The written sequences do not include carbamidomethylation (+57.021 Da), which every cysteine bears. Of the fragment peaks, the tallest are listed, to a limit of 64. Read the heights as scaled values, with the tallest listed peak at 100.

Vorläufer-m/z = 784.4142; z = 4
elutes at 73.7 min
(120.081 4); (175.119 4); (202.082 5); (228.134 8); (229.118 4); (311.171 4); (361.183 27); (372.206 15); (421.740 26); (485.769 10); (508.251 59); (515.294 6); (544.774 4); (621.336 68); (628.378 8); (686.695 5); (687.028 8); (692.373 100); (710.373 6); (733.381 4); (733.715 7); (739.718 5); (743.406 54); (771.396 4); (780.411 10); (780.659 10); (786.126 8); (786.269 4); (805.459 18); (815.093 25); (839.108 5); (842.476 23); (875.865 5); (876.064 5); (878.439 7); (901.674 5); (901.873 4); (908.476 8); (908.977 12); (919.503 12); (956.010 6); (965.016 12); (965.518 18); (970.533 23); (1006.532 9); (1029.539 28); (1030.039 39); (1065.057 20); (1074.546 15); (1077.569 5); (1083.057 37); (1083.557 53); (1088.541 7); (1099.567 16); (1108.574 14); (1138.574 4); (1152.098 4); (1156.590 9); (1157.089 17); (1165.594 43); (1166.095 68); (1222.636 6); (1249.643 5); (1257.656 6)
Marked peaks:
mz,ion
120.081,imm F
175.119,y1+
202.082,internal SN
228.134,internal VQ
229.118,internal LD
311.171,y5++
361.183,y3+
372.206,b7++
421.740,b8++
485.769,b9++
508.251,y4+
515.294,b5+
621.336,y5+
628.378,b6+
686.695,b18+++
687.028,b18+++ isotope
692.373,y6+
710.373,b19+++
743.406,b7+
805.459,y7+
815.093,b22+++
842.476,b8+
908.476,b16++
908.977,b16++ isotope
919.503,y8+
956.010,b17-H2O++
965.016,b17++
965.518,b17++ isotope
970.533,b9+
1006.532,y9+
1029.539,b18++
1030.039,b18++ isotope
1065.057,b19++
1074.546,y19-NH3++
1077.569,y10+
1083.057,y19++
1083.557,y19++ isotope
1099.567,b20-H2O++
1108.574,b20++
1138.574,y20-NH3++
1156.590,b21-H2O++
1157.089,b21-NH3++
1165.594,b21++
1166.095,b21++ isotope
1257.656,b23++
ID: RGSLTLDVQPSIFHYTIEASNLALFGER (prob. 0.99)
Formula: C141H220N38O43 | Theoretical neutral mass: 3133.6196 Da | Share of listed intensity explained: 90% | Bonds covered: 16 of 27 | Measured neutral mass: 3133.628 Da

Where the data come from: Species sampled: Homo sapiens. Recorded for this sample: clinical group: histologically normal; time: adult; material: adrenal gland; extract: SDS-PAGE gel protein fractionation; method: gel fractionation, LTQ Orbitrap Velos; fraction: 15. The data were collected using HCD fragmentation.